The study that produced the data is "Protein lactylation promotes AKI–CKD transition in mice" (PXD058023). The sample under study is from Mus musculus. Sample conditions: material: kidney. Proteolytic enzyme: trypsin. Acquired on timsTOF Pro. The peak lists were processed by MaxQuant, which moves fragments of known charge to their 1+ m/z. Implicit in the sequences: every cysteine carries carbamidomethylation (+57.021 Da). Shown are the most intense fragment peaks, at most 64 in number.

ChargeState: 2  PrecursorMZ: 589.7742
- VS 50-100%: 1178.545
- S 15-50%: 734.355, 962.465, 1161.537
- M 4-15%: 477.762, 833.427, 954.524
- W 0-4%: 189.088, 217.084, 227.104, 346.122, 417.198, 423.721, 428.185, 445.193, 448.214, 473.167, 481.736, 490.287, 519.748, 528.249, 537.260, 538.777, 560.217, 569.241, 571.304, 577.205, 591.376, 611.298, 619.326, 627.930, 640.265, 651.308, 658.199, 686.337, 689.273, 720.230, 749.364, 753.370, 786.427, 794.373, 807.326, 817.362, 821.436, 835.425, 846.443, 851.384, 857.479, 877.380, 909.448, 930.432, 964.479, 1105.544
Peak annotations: precursor+ at 1178.545 | y5+ at 734.355 | y7+ at 962.465 | y6+ at 833.427 | b4+ at 445.193 | b3+ at 346.122 | y3+ at 490.287 | b5+ at 560.217 | y4+ at 619.326 | a4+ at 417.198 | b2+ at 217.084 | y7++ at 481.736 | y8-H2O++ at 537.260 | a2+ at 189.088 | b6+ at 689.273
Peptide candidates:
1. SEEVDEEK[hydroxyisobutyryl]K, probability 0.75
2. SEEVDEEKK[hydroxyisobutyryl], probability 0.15
From protein: Tyrosine-protein kinase BAZ1B (Baz1b, Q9Z277); Location: 1130-1138; Observed mass: 1177.534 Da